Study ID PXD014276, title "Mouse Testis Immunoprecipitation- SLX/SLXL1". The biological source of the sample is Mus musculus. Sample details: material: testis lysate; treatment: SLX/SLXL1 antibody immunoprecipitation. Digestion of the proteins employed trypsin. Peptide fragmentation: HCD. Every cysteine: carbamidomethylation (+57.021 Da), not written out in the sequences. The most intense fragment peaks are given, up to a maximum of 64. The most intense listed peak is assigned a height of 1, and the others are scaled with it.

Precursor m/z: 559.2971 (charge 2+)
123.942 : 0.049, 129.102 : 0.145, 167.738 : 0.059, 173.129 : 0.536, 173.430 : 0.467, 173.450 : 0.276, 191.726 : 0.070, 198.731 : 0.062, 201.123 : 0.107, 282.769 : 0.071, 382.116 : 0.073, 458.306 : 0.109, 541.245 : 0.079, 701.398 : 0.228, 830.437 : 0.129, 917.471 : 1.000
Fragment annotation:
m/z 458.306: y4
m/z 701.398: y6
m/z 830.437: y7
m/z 917.471: y8
m/z 201.123: b2
m/z 173.129: a2
Sequences that fit:
- TVSENEVALR, 0.90
Modifications: none
Molecular formula: C46H80N14O18
Intensity explained: 61%
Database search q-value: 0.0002
From protein: Zinc finger CCCH domain-containing protein 3 (Zc3h3, Q8CHP0)
Position in protein: 218-227
Order not shown by the fragments: T1-V2, N5-E6, V7-R10